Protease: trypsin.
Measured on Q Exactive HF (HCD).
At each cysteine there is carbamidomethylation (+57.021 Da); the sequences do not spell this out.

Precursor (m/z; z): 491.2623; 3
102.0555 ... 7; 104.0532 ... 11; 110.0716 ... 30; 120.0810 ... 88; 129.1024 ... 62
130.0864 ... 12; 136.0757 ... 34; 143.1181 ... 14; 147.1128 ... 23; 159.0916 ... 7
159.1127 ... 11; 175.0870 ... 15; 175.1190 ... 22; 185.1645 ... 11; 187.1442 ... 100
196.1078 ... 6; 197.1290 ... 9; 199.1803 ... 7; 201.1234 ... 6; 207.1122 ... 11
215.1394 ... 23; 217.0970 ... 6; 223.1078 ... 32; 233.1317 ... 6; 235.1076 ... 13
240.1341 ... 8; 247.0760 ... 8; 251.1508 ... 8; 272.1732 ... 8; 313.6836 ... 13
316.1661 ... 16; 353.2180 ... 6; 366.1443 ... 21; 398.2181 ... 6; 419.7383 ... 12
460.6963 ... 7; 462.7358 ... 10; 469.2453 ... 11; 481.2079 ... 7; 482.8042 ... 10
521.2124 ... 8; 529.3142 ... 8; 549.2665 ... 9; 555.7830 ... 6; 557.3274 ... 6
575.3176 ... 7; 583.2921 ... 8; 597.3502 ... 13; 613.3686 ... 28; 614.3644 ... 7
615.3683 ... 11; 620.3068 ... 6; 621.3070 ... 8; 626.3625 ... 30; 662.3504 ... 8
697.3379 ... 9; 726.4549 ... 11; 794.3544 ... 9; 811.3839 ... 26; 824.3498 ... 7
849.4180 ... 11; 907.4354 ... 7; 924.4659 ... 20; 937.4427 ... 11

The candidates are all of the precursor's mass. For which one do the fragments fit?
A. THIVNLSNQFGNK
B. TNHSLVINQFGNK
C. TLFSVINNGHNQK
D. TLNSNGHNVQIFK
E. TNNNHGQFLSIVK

TLFSVINNGHNQK, candidate C.

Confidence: 99%
Marked peaks:
187.1442: a(2)
120.0810: imm. F
129.1024: y(1)-H2O
110.0716: imm. H
811.3839: y(7)
215.1394: b(2)
147.1128: y(1)
924.4659: y(8)
130.0864: y(1)-NH3
462.7358: y(8)^2
794.3544: y(7)-NH3
697.3379: y(6)
197.1290: b(2)-H2O
583.2921: y(5)
907.4354: y(8)-NH3
555.7830: y(10)^2